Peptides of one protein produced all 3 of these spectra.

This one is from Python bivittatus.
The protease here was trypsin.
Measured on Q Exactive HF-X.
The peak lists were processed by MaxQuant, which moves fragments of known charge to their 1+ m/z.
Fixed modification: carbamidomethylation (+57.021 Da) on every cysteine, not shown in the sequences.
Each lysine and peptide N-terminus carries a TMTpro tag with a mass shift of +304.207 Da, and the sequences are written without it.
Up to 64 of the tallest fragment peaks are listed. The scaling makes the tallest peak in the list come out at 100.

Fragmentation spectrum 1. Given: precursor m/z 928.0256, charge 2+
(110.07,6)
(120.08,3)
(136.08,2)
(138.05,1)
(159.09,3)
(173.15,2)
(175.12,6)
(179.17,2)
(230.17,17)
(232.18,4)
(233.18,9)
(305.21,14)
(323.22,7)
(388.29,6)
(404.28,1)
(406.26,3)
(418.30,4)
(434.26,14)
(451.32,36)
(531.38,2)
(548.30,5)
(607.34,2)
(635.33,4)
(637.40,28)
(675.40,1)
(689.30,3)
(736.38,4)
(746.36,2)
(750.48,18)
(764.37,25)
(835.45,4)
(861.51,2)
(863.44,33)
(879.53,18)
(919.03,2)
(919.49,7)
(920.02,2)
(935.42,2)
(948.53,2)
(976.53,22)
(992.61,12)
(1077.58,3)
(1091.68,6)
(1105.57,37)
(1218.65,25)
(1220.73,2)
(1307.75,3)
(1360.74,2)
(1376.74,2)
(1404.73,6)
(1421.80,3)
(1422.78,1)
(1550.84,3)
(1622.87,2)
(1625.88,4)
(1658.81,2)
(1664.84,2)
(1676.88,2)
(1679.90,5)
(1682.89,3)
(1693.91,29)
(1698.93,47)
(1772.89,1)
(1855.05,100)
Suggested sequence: ENSEVIELWK
Confidence: near certain, 99%
Lower-ranked matches: -
Peak annotations:
159.09  imm. W
305.21  whole tag
406.26  a1+
434.26  b1+
451.32  y1+
548.30  b2+
607.34  a3+
635.33  b3+
637.40  y2+
736.38  a4+
746.36  b4-H2O+
750.48  y3+
764.37  b4+
835.45  a5+
861.51  y4-H2O+
863.44  b5+
879.53  y4+
948.53  a6+
976.53  b6+
992.61  y5+
1077.58  a7+
1091.68  y6+
1105.57  b7+
1218.65  b8+
1220.73  y7+
1307.75  y8+
1376.74  a9+
1404.73  b9+
1421.80  y9+
1855.05  prec+

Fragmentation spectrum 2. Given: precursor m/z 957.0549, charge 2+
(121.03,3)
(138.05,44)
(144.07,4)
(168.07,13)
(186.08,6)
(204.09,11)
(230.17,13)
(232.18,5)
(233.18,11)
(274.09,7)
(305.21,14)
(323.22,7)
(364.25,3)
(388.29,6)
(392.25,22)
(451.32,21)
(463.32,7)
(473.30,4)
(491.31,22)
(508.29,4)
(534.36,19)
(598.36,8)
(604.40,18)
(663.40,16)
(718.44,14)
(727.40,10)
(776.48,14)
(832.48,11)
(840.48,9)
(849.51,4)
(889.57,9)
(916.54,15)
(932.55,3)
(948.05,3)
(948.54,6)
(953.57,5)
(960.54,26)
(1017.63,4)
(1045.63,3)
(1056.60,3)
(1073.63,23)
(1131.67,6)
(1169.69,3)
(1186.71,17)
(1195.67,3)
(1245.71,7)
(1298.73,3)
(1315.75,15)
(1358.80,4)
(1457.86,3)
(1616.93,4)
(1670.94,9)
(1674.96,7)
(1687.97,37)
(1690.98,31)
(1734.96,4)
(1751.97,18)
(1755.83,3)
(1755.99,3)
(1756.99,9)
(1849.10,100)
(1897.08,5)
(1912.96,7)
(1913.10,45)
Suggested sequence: SVLNNQLLEM[+15.9949]K
Confidence: near certain, 99%
Lower-ranked matches: -
Peak annotations:
305.21  whole tag
364.25  a1+
392.25  b1+
451.32  y1+
463.32  a2+
473.30  b2-H2O+
491.31  b2+
534.36  y2-CH4SO+
598.36  y2+
604.40  b3+
663.40  y3-CH4SO+
718.44  b4+
727.40  y3+
776.48  y4-CH4SO+
832.48  b5+
840.48  y4+
889.57  y5-CH4SO+
932.55  a6+
948.05  prec-H2O++
948.54  prec-NH3++
953.57  y5+
960.54  b6+
1017.63  y6-CH4SO+
1045.63  a7+
1056.60  b7-NH3+
1073.63  b7+
1131.67  y7-CH4SO+
1169.69  b8-NH3+
1186.71  b8+
1195.67  y7+
1245.71  y8-CH4SO+
1298.73  b9-NH3+
1315.75  b9+
1358.80  y9-CH4SO+
1457.86  y10-CH4SO+
1913.10  prec+

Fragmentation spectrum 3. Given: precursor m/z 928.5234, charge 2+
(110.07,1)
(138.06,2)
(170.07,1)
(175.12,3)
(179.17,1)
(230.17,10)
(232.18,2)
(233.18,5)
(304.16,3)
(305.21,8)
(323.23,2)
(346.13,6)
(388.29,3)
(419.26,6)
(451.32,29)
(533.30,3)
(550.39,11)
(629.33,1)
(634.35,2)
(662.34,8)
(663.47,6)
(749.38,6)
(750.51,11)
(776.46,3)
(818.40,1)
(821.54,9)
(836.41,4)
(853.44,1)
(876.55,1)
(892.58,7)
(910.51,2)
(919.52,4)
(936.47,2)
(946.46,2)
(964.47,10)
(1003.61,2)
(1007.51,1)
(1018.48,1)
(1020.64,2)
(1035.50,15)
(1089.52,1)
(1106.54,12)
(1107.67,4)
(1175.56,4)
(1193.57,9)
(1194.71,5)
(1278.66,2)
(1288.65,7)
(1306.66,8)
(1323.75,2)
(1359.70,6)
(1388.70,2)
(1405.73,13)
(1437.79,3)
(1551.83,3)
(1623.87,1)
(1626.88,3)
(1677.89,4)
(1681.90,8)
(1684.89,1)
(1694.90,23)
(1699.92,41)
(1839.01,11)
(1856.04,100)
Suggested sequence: NNESSQAASLVK
Confidence: near certain, 99%
Lower-ranked matches: -
Peak annotations:
305.21  whole tag
419.26  b1+
451.32  y1+
533.30  b2+
550.39  y2+
634.35  a3+
662.34  b3+
663.47  y3+
749.38  b4+
750.51  y4+
818.40  b5-H2O+
821.54  y5+
836.41  b5+
892.58  y6+
919.52  prec-H2O++
936.47  a6+
946.46  b6-H2O+
964.47  b6+
1003.61  y7-NH3+
1007.51  a7+
1018.48  b7-NH3+
1020.64  y7+
1035.50  b7+
1089.52  b8-NH3+
1106.54  b8+
1107.67  y8+
1175.56  b9-H2O+
1193.57  b9+
1194.71  y9+
1278.66  a10+
1288.65  b10-H2O+
1306.66  b10+
1323.75  y10+
1388.70  b11-NH3+
1405.73  b11+
1437.79  y11+
1856.04  prec+

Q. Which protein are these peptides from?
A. CAP-Gly domain-containing linker protein 1 isoform X1 (CLIP1, A0A9F5INY3).